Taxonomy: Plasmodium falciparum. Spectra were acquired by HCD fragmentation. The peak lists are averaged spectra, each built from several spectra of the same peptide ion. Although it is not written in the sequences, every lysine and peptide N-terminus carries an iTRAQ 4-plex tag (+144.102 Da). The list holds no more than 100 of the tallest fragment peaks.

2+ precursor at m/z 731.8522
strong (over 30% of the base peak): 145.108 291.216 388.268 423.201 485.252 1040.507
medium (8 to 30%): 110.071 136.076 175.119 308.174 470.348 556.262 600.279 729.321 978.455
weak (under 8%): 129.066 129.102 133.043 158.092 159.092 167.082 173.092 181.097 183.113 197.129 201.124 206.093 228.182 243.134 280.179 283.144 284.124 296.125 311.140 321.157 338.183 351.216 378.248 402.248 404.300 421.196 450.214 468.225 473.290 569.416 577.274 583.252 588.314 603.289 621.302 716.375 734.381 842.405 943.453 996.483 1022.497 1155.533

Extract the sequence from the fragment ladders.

The uncharged mass of the precursor at m/z 731.8522 (2+) is 1461.690 Da.

y ions read from the C-terminal end; the starting point is water plus a proton (19.018):
y1 175.119: +156.101 = R
y2 338.183: +163.064 = Y
y3 485.252: +147.069 = F
y4 600.279: +115.027 = D
y5 729.321: +129.042 = E
y6 842.405: +113.084 = L/I
y7 943.453: +101.048 = T
y8 1040.507: +97.054 = P
y9 1155.533: +115.026 = D
From the last y ion up to MH+: 307.16 = Y with the terminal +144.10

From the N-terminus, the b series, with one proton (1.007) as its origin:
b1 308.174: +307.167 = Y with the terminal +144.10
b2 423.201: +115.027 = D
b4 621.302: +198.101 = tentatively P + T, order unknown
b5 734.381: +113.079 = L/I
b7 978.455: +244.074 = tentatively D + E, or M(+15.99) + P, order unknown
From the final b ion to the whole peptide (MH+ minus water): 466.23 = a stretch that the mass alone does not identify

Calculated mass 1461.690 Da; matched peptide YDPTIEDFYR. The steps do not tell L from I, so the letters chosen there are not shown by the ladders.

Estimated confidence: firm
Assigned peaks: 136.076 immonium Y; 145.108 whole tag; 158.092 y1-NH3; 175.119 y1; 243.134 int(IE); 280.179 a1; 283.144 int(FY-CO); 308.174 b1; 311.140 int(FY); 321.157 y2-NH3; 338.183 y2; 423.201 b2; 468.225 y3-NH3; 485.252 y3; 556.262 int(PTIED); 583.252 y4-NH3; 600.279 y4; 603.289 b4-H2O; 621.302 b4; 716.375 b5-H2O; 729.321 y5; 734.381 b5; 842.405 y6; 943.453 y7; 978.455 b7; 1022.497 y8-H2O; 1040.507 y8; 1155.533 y9